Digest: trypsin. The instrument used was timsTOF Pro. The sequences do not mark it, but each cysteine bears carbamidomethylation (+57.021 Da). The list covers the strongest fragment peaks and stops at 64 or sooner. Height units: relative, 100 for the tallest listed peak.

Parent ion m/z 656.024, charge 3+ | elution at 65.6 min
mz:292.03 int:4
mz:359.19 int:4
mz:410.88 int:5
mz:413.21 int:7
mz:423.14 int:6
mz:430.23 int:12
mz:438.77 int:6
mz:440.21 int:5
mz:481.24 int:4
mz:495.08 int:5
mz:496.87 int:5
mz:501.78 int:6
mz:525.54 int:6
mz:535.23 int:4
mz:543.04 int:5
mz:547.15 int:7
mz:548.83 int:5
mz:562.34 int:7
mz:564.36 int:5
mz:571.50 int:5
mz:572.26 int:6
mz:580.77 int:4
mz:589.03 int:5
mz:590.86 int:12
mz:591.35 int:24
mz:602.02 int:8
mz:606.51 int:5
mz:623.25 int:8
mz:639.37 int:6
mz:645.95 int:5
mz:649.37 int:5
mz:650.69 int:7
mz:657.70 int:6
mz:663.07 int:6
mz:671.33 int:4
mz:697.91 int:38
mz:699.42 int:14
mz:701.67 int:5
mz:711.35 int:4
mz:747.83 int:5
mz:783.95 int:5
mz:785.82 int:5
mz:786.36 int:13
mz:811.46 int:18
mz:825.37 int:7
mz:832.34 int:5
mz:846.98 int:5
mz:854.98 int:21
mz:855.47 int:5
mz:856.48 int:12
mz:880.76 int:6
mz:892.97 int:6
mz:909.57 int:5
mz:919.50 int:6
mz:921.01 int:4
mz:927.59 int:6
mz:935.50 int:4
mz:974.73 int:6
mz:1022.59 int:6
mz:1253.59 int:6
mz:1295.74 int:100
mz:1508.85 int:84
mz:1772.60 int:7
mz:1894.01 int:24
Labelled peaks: y10++ at 562.34 | y11++ at 590.86 | y12 at 1295.74 | y13++ at 697.91 | y14 at 1508.85 | y15++ at 811.46 | y16++ at 854.98 | y17++ at 919.50 | b6 at 572.26 | b7 at 671.33 | b8 at 786.36 | y12-H2O++ at 639.37 | b5-H2O at 440.21 | b9-H2O at 825.37
Candidate peptides: {"AGESLNVDGPTPIRLTLGR": "very likely, 90%"}
Molecular formula: C84H144N26O28
Calculated mass: 1965.0643 Da
Share of listed intensity explained: 50%
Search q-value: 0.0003